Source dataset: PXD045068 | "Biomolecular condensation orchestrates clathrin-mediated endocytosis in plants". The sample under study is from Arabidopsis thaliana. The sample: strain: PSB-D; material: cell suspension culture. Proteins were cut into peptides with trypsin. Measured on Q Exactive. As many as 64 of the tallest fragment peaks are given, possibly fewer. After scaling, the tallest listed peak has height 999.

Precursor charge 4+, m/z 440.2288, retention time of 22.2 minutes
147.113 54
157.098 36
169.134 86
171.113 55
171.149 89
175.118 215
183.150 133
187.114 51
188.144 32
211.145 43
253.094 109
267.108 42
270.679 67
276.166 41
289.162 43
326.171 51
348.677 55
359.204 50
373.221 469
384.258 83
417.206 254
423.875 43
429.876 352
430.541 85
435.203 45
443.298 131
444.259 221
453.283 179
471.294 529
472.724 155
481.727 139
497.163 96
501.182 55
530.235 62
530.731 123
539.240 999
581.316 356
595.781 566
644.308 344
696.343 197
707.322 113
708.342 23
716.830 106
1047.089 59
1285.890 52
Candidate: KVVGSPLDEHDHAPTR
Estimated probability: 99%
Molecular formula: C75H120N24O25 | Monoisotopic mass: 1756.8856 Da | Mass error: +0.3 ppm | Explained intensity: 85% | Bond coverage: 12 of 15 | Observed mass: 1756.886 Da | Residues whose order the peaks leave open: K1-G4
Matched peaks:
147.113 54 (?)
157.098 36 (internal VG)
169.134 86 (?)
171.113 55 (?)
171.149 89 (?)
175.118 215 (y1)
183.150 133 (?)
187.114 51 (y3++)
188.144 32 (?)
211.145 43 (b2-NH3)
253.094 109 (internal HD)
267.108 42 (internal EH)
270.679 67 (?)
276.166 41 (y2)
289.162 43 (?)
326.171 51 (internal PLD)
348.677 55 (y6++)
359.204 50 (?)
373.221 469 (y3)
384.258 83 (b4)
417.206 254 (y7++)
423.875 43 (?)
429.876 352 (y11+++)
430.541 85 (?)
435.203 45 (?)
443.298 131 (a5)
444.259 221 (y4)
453.283 179 (b5-H2O)
471.294 529 (b5)
472.724 155 (y8-H2O++)
481.727 139 (y8++)
497.163 96 (internal DEHD)
501.182 55 (?)
530.235 62 (y9-H2O++)
530.731 123 (y9-NH3++)
539.240 999 (y9++)
581.316 356 (y5)
595.781 566 (y10++)
644.308 344 (y11++)
696.343 197 (y6)
707.322 113 (y13-H2O++)
708.342 23 (?)
716.830 106 (?)
1047.089 59 (?)
1285.890 52 (?)